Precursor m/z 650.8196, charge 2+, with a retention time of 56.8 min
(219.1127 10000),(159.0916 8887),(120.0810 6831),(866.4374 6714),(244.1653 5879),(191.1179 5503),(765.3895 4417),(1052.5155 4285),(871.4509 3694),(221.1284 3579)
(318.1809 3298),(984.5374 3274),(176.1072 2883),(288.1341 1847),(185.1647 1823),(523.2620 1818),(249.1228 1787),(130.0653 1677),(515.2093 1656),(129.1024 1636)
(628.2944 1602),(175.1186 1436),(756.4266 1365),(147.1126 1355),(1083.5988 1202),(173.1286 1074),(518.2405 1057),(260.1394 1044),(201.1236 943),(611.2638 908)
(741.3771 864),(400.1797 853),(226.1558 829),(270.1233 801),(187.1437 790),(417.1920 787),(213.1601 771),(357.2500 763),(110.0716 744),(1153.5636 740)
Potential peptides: {"FTWTIENFSR": "99%"}
Molecular formula: C61H85N15O17
Mass error: -0.1 ppm
Intensity explained: 45%
Bonds covered: 6 of 9
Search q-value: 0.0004
Precursor neutral mass: 1299.625 Da
Peaks accounted for:
y1 175.1186
y4 523.2620
y6 765.3895
y7 866.4374
y8 1052.5155
y9 1153.5636
b2 249.1228
b3-H2O 417.1920
b4-H2O 518.2405
a2 221.1284
internal-TW-CO 260.1394
internal-TW-H2O 270.1233
internal-TW 288.1341
immonium F 120.0810
immonium W 159.0916

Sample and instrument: The protease used was trypsin. The spectra were recorded on Q Exactive HF.